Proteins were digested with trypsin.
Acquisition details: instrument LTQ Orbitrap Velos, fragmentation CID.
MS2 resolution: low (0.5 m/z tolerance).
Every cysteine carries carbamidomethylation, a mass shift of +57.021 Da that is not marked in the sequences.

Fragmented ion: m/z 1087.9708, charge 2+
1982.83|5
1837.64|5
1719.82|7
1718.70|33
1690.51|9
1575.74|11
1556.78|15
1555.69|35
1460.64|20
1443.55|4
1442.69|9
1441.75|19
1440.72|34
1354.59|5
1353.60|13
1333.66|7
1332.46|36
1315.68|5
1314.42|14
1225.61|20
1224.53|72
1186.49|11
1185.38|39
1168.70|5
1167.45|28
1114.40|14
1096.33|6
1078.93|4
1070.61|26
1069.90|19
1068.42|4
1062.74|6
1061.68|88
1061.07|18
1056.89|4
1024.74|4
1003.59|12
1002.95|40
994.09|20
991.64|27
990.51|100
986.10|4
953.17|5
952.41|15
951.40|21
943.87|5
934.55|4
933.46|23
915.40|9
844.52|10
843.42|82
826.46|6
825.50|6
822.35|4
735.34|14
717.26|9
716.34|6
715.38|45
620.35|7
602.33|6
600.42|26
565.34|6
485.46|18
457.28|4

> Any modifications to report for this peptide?
None.

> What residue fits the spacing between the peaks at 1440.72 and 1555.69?
Gap: 114.97 | Match: aspartate (D) | Residue mass: 115.03

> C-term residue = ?
Arginine [R].

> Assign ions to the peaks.
b5 = 457.28; y3 = 485.46; y4 = 600.42; b6-H2O = 602.33; b6 = 620.35; y5 = 715.38; y5 iso1 = 716.34; b7-H2O = 717.26; b7 = 735.34; b8 = 822.35; y6-H2O = 825.50; y6-NH3 = 826.46; y6 = 843.42; y6 iso1 = 844.52; b9-H2O = 933.46; b9 = 951.40; b9 iso1 = 952.41; y7 = 990.51; y7 iso1 = 991.64; y16-H2O 2+ = 994.09; y16 2+ = 1002.95; y8 = 1061.68; y8 iso1 = 1062.74; precursor-H2O 2+ = 1078.93; b10-H2O = 1096.33; b10 = 1114.40; b11-H2O = 1167.45; b11 = 1185.38; b11 iso1 = 1186.49; y9 = 1224.53; y9 iso1 = 1225.61; b12-H2O = 1314.42; b12-NH3 = 1315.68; b12 = 1332.46; y10 = 1353.60; y10 iso1 = 1354.59; y11 = 1440.72; y11 iso1 = 1441.75; b13 = 1460.64; y12 = 1555.69; y12 iso1 = 1556.78; b14 = 1575.74; b15 = 1690.51; y13 = 1718.70; y13 iso1 = 1719.82; b16 = 1837.64; b17-H2O = 1982.83

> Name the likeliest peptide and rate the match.
1) VATGQYDSEYAFQDDFYR | 0.99

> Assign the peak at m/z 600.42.
The peak at m/z 600.42 comes from y4, that is, the last 4 residues (DFYR), charge 1+.